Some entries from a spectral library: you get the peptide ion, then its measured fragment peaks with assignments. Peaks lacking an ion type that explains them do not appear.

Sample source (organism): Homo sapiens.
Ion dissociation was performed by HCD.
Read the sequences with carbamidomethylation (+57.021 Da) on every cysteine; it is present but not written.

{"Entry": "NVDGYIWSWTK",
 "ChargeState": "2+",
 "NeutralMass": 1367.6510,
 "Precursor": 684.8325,
 "mz": [186.124,214.118,1155.549,707.350,521.272,136.075,820.438,248.161,434.240,1040.525,197.092,336.119,129.102,147.113,159.092,130.087,1137.529,312.118,230.150,449.203,274.118,329.146],
 "i": [100,20,19,19,18,13,11,10,9,8,7,7,6,5,4,4,4,3,3,3,3,2],
 "assignment": ["a2","b2","y9","y5","y4","immonium Y","y6","y2","y3","y8","b2-NH3","int(DGY)","y1-H2O","y1","immonium W","y1-NH3","y9-H2O","b3-NH3","y2-H2O","int(DGYI)","int(WS)","b3"]}
P(correct): 0.99